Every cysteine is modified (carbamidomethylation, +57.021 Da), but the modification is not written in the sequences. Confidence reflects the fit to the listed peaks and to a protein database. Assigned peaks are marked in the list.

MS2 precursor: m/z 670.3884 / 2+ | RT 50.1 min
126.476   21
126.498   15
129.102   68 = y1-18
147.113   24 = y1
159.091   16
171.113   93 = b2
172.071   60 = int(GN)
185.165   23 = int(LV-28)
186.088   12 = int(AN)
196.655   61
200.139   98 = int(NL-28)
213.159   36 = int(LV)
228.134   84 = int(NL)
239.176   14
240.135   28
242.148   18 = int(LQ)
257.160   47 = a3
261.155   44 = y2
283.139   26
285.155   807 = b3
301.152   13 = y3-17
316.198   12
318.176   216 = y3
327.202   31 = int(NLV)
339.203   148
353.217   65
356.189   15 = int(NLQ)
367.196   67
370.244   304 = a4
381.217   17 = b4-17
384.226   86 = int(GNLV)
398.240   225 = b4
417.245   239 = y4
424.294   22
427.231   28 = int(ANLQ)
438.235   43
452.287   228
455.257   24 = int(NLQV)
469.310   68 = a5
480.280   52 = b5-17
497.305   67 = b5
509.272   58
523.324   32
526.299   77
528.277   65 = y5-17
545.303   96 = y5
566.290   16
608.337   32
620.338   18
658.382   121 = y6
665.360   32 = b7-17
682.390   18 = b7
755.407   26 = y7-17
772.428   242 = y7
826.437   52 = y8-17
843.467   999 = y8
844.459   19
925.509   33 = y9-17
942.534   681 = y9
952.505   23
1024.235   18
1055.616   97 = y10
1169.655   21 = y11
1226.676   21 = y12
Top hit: LGNLVANLQVGNK
Est. probability: 99%
Mods: none
Calculated monoisotopic mass: 1338.7619 Da
Precursor error: +0.2 ppm
Cleavages seen: 12 of 12
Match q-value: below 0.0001
Residues whose order the peaks leave open: none

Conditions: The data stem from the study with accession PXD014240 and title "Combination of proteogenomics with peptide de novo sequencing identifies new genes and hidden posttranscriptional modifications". The sample originates from Sordaria macrospora. Recorded for this sample: strain: R19027 (wild type); genotype: wild type; genome: PRJNA391581; material: mycelium; time: 7 days; medium: BMM liquid medium; method: trypsin digestion, pH 8. The protease used was trypsin.